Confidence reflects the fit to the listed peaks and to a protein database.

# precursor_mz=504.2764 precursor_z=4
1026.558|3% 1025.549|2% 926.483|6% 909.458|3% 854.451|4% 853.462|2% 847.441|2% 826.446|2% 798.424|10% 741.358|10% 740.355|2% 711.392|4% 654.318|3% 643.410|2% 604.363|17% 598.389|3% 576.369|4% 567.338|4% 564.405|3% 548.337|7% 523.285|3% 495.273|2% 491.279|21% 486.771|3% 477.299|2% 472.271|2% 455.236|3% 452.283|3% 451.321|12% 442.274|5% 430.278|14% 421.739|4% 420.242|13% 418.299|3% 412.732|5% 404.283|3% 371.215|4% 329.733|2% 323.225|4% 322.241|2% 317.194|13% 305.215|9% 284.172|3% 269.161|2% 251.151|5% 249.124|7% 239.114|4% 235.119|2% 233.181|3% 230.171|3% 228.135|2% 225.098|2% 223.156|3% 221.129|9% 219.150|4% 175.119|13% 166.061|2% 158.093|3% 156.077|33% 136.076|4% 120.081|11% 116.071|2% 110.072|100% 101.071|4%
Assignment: (tmtpro)-N(deam)AIHTFVQSGSHLAAR 99%
Formula: C82[13C]7H141N25[15N]2O26
Calculated monoisotopic mass: 2013.0717 Da
Precursor error: +2.4 ppm
Intensity explained: 68%
Bonds covered: 13 of 15
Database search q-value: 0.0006
Protein: Catalase (CAT, P04040)
Order not shown by the fragments: G10-S11
Peak annotations: imm. Q 101.071; imm. H 110.072; imm. F 120.081; y1-NH3 158.093; y1 175.119; int. TF-CO 221.129; int. IH-CO 223.156; int. SH 225.098; int. VQ 228.135; int. HT 239.114; int. TF 249.124; int. IH 251.151; y5++ 284.172; intact tag 305.215; y3 317.194; b4++ 371.215; b5-H2O++ 412.732; b1 420.242; b5++ 421.739; y4 430.278; y9-NH3++ 455.236; b2 491.279; b6++ 495.273; y5 567.338; a3 576.369; b3 604.363; y7 711.392; y8 798.424; y9-NH3 909.458; y9 926.483; y10 1025.549

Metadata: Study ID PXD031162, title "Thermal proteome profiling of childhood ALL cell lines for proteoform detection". Biological source: Homo sapiens. Experimental condition: material: cells; health: childhood B cell precursor acute lymphoblastic leukemia; extract: soluble protein after heat treatment; fraction: 55. Digestion: trypsin. The instrument was Q Exactive HF, and the fragmentation method was HCD.